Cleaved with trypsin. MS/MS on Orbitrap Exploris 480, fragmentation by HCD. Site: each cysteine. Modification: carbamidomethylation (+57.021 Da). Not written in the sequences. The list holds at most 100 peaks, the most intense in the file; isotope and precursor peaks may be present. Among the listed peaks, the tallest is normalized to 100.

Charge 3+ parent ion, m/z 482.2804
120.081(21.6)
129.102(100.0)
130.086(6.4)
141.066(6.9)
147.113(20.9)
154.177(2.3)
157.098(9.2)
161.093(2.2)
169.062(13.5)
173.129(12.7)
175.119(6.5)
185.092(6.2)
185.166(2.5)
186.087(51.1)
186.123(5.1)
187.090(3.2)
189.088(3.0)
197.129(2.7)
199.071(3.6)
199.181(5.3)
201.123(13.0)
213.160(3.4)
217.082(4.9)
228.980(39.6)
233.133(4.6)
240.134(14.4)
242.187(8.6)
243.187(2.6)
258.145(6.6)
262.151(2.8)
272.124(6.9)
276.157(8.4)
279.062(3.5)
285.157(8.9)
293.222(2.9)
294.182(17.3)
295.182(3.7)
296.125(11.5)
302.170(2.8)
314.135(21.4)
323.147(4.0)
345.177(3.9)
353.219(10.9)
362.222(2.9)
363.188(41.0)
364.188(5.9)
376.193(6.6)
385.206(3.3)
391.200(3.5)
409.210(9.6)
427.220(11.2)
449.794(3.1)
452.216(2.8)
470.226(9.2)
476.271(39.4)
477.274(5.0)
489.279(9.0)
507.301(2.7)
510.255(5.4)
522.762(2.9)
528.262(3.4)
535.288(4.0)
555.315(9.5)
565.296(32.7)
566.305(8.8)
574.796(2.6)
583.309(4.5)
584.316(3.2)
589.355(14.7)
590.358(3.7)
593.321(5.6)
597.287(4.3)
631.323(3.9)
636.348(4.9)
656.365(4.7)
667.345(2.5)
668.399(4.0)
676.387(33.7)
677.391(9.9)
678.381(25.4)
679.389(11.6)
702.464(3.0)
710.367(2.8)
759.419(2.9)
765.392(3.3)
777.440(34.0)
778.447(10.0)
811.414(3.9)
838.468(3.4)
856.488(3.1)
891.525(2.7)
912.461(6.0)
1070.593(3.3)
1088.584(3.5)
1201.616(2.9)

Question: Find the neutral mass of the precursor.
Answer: 1443.819 Da = 3 × (m/z − 1.00728).

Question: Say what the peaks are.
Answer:
147.113 → y1
276.157 → y2
363.188 → y3
476.271 → y4
589.355 → y5
676.387 → y6
777.440 → y7
242.187 → b2
555.315 → b5
668.399 → b6
856.488 → b8
129.102 → y1-H2O
130.086 → y1-NH3
258.145 → y2-H2O
345.177 → y3-H2O
759.419 → y7-H2O
1088.584 → y10-H2O
593.321 → y11-H2O²⁺
838.468 → b8-H2O
296.125 → int PSE-H2O
302.170 → int LTS
314.135 → int PSE
427.220 → int PSEL
243.187 → b2 iso1
364.188 → y3 iso1
477.274 → y4 iso1
590.358 → y5 iso1
677.391 → y6 iso1
778.447 → y7 iso1

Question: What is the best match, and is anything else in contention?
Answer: LKPSELTSLISEK
Confidence in the match: 0.99
Alternatives: none

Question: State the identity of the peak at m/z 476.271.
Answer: Peak at m/z 476.271, assigned y4: the last 4 residues (ISEK), charge 1+.

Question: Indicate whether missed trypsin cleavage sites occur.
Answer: None.

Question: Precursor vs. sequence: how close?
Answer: By calculation the m/z is 482.2801, which means an error of +0.6 ppm.